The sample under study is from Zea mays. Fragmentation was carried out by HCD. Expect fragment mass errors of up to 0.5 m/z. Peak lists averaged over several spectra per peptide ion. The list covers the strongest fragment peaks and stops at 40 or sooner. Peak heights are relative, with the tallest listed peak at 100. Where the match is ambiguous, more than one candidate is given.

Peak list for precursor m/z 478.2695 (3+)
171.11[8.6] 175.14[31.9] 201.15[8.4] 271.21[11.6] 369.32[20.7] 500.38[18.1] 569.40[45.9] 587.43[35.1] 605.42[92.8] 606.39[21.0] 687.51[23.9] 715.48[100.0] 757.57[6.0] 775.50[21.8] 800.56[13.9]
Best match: RVLMSAGLSTELR, probability 0.99
Modified residues: none
Matched intensity: 96%
Cleavages seen: 6 of 12
Fragment annotation:
ion	m/z
b(7)	715.48
y(5)	605.42
b(5)-18	569.40
b(5)	587.43
y(1)	175.14
a(7)	687.51
y(7)	775.50
y(5) iso1	606.39
b(3)	369.32
b(4) or y(4)-18	500.38
a(8)	800.56
y(2)-17	271.21
y(7)-18	757.57